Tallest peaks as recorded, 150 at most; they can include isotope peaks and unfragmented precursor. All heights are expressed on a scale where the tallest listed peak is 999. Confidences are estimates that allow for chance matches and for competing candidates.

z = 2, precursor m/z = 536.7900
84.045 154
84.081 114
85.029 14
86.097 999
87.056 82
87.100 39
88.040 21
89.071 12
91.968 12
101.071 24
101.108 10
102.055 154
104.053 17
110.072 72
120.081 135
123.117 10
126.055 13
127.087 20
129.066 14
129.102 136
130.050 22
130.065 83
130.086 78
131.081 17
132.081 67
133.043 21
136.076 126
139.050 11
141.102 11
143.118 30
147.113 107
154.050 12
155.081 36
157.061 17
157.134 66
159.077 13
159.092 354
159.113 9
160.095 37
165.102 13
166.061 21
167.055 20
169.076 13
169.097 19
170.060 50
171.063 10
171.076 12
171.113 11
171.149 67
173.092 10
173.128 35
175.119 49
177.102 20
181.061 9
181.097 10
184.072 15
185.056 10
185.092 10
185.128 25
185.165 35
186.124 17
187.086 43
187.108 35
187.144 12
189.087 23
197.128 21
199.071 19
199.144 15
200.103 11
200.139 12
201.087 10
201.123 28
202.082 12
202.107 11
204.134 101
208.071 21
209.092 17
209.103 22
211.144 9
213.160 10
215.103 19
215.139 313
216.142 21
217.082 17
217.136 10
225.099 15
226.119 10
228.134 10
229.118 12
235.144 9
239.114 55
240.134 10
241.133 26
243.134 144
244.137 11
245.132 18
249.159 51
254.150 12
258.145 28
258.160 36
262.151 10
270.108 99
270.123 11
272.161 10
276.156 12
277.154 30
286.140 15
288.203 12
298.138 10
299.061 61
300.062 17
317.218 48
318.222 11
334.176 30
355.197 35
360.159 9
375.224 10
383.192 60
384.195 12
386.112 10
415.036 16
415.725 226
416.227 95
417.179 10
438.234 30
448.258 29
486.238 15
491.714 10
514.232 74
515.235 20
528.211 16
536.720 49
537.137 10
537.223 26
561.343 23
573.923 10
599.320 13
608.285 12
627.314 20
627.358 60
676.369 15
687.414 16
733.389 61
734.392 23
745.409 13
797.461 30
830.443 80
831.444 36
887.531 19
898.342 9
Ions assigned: imm. E-H2O = 84.045, imm. K-NH3 = 84.081, imm. L/I = 86.097, imm. L/I M+1 = 87.100, imm. D = 88.040, imm. K = 101.108, imm. E = 102.055, imm. M = 104.053, y1-H2O = 129.102, y1-NH3 = 130.086, y1 = 147.113, y2-H2O = 186.124, y2-NH3 = 187.108, y2 = 204.134, a2 = 215.139, a2 M+1 = 216.142, b2 = 243.134, b2 M+1 = 244.137, int PGD = 270.108, int GDI = 286.140, y3 = 317.218, y3 M+1 = 318.222, int DIM = 360.159, int PGDI = 383.192, int PGDI M+1 = 384.195, y8(2+) = 415.725, y8(2+) M+1 = 416.227, int GDIM = 417.179, y4 = 448.258, int PGDIM = 514.232, int PGDIM M+1 = 515.235, y5 = 561.343, int PGDIMI = 627.314, y6 = 676.369, y7 = 733.389, y7 M+1 = 734.392, y8 = 830.443, y8 M+1 = 831.444
Match: IEPGDIMIGK (confidence 99%)
Elemental formula: C47H81N11O15S
Intensity explained: 53%
Cleavages seen: 8 of 9
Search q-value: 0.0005
Precursor neutral mass: 1071.565 Da
Residues whose order the peaks leave open: I1-E2

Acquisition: Protein cleavage by trypsin. Fragmentation was carried out by HCD, with Q Exactive as the instrument.